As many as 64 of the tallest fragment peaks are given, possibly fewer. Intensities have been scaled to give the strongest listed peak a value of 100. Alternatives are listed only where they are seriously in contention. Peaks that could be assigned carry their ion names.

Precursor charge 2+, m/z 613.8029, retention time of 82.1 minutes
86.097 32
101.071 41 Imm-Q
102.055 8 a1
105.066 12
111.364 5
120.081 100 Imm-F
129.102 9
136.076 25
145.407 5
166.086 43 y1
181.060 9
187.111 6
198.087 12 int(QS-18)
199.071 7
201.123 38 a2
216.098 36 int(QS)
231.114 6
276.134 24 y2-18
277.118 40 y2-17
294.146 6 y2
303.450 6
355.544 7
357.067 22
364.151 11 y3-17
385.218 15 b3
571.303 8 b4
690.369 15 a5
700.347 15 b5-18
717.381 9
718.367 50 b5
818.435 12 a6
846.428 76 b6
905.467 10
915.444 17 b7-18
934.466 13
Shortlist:
  EVRWFQSQF - 0.99
Modifications: none | Monoisotopic mass: 1225.5880 Da | Precursor mass error: +2.6 ppm | Share of listed intensity explained: 75% | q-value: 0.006 | Observed mass: 1225.591 Da | Order taken from the database: E1-R3

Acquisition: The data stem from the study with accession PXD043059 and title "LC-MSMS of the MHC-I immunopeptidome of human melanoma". Organism of origin: Homo sapiens. The sample: extract: MHC class I immunoprecipitated peptides. Sample preparation did not include digestion with a protease. The peptides were measured on orbitrap.